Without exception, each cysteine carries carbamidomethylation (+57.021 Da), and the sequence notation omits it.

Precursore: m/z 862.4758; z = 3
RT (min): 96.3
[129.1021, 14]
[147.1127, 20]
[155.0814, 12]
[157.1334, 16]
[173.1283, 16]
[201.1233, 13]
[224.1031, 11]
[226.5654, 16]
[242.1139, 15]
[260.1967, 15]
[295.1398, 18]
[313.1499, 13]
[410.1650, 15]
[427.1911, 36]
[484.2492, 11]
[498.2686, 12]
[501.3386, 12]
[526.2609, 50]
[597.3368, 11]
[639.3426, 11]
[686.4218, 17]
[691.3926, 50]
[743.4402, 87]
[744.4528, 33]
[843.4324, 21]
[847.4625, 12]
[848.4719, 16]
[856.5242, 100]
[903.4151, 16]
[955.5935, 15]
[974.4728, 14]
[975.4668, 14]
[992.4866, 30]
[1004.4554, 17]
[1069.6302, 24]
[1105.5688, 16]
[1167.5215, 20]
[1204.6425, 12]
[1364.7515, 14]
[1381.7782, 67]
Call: ALNGGFTTVMIVPGSANVIGGQGAIIK
Chance of being right: 0.90
Mods: none
Theoretical neutral mass: 2584.4047 Da
Precursor mass error: +0.3 ppm
Explained intensity: 78%
Protein match: Amidohydrolase, imidazolonepropionase (Ferpe_0662, H9UB97)
Position in protein: 104-130
Organism: Fervidobacterium pennivorans
Peak identities:
| m/z | ion |
|---|---|
| 129.1021 | y1-H2O |
| 147.1127 | y1 |
| 155.0814 | internal-PG |
| 157.1334 | a2 |
| 173.1283 | internal-TV-CO |
| 201.1233 | internal-TV |
| 224.1031 | internal-PGS-H2O |
| 242.1139 | internal-PGS |
| 260.1967 | y2 |
| 313.1499 | internal-PGSA |
| 427.1911 | internal-PGSAN |
| 501.3386 | y5 |
| 526.2609 | internal-PGSANV |
| 686.4218 | y7 |
| 691.3926 | y15^2+ |
| 743.4402 | y8 |
| 843.4324 | b9-H2O |
| 856.5242 | y9 |
| 955.5935 | y10 |
| 974.4728 | b10-H2O |
| 975.4668 | b10-NH3 |
| 992.4866 | b10 |
| 1069.6302 | y11 |
| 1105.5688 | b11 |
| 1204.6425 | b12 |
| 1364.7515 | y15-NH3 |
| 1381.7782 | y15 |

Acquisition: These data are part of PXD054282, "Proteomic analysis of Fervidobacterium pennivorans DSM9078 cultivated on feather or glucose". Taxonomy: Fervidobacterium pennivorans DSM 9078. Experimental condition: strain: DSM 9078; genome: CP003260. Digestion enzyme: trypsin. MS/MS acquired on Orbitrap Exploris 480.